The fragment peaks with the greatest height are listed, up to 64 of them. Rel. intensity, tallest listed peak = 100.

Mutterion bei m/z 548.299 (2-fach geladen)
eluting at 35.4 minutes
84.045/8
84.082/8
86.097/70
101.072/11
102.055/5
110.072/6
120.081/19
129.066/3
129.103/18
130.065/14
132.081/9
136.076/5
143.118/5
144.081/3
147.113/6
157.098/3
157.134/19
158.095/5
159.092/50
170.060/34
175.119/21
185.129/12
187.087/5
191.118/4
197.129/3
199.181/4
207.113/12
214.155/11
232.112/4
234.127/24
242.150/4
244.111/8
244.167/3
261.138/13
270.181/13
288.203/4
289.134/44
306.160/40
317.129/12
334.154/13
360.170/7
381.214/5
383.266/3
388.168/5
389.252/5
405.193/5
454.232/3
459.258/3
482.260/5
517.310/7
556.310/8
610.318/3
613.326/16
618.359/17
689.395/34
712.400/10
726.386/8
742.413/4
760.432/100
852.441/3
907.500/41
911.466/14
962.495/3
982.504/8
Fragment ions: 147.113 [y1], 381.214 [y3], 482.260 [y4], 726.386 [y6], 911.466 [y8], 982.504 [y9], 185.129 [b2], 242.150 [b3], 129.103 [y1-H2O], 157.134 [a2], 214.155 [a3], 84.045 [immonium Q-NH3], 84.082 [immonium K-NH3], 86.097 [immonium L/I], 101.072 [immonium Q], 120.081 [immonium F]
Proposed sequence: LAGQLMTFSK (prob. 0.99)
PTMs: none | Formula: C49H82N12O14S | Intensity explained: 26% | Bond coverage: 7 of 9 | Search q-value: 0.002 | Order taken from the database: L5-M6, F8-S9
Likely also present: WFAATQTLR, 2+, precursor 547.29. Ions: 175.119 [y1], 288.203 [y2], 334.154 [b2], 389.252 [y3], 405.193 [b3], 517.310 [y4], 618.359 [y5], 689.395 [y6], 760.432 [y7], 907.500 [y8]

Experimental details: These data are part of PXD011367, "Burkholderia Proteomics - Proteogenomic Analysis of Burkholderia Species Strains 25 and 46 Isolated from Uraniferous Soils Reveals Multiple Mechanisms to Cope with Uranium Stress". Organism(s): Burkholderia sp. H5.7(2011). Conditions of this sample: strain: SRS-46; genome: SAMN08567954; material: cells; treatment: untreated (no uranium); dose: 0 µM uranium; time: 1 day; medium: 4 M medium with 0.04% yeast extract. The protease here was trypsin. Source instrument: Q Exactive.